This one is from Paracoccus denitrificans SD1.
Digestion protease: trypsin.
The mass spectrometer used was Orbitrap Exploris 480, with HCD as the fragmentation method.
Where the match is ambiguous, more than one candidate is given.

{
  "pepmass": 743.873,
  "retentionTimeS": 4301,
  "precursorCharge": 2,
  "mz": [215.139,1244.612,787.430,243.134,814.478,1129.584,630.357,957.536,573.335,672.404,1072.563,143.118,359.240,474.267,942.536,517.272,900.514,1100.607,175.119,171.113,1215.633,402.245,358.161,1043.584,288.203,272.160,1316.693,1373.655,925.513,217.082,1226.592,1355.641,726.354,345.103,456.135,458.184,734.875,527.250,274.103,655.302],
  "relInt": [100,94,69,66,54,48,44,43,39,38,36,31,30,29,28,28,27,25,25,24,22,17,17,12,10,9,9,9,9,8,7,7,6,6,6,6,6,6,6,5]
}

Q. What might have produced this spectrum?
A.
1. LEDGN(deam)GLDVVDALR [0.99]

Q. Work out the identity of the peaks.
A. a2 215.14 | y12 1244.61 | y7 787.43 | b2 243.13 | y11 1129.58 | y9 957.54 | y5 573.34 | y6 672.40 | y10 1072.56 | internal GL-28 143.12 | y3 359.24 | y4 474.27 | y8 900.51 | y1 175.12 | internal GL 171.11 | b3 358.16 | y2 288.20 | y13 1373.66 | y12-18 1226.59 | y13-18 1355.64 | internal DGN(deam)G 345.10